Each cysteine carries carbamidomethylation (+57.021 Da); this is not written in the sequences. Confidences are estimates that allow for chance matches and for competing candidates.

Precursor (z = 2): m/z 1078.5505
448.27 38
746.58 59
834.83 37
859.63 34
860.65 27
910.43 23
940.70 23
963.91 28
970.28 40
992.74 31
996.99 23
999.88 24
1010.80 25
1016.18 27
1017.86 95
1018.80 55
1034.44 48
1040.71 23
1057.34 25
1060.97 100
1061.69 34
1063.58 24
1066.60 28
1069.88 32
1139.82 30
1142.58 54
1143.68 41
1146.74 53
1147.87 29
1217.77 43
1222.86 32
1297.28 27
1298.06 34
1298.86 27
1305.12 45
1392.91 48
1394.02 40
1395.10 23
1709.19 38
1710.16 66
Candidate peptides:
1) LVFYSLESAEGTIQAVSDAR, probable
Mods: none; Calculated mass: 2155.0797 Da; Cleavages seen: 7 of 19; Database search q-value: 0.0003; Observed mass: 2155.086 Da; Stretches of unproven order: L1-E7, G11-T12, Q14-V16, S17-R20
Assignments:
448.27: y4
746.58: y7
859.63: y8
963.91: y18-H2O^2
992.74: b9-H2O
1010.80: b9
1017.86: y10
1018.80: y10+i
1069.88: precursor-H2O^2
1139.82: b10
1146.74: y11
1147.87: y11+i
1217.77: y12
1298.06: b12
1305.12: y13
1392.91: b13-H2O
1394.02: b13-H2O+i
1709.19: b16

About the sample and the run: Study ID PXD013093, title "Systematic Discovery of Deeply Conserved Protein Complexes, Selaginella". The specimen is from Selaginella moellendorffii. Sample details: run type: fraction series; material: green tissue; extract: native protein extract, size exclusion chromatography; fraction: SEC fraction 30. Proteolytic enzyme: trypsin. Source instrument: Orbitrap Fusion Lumos. Fragment masses are of low resolution, good to about 0.5 m/z.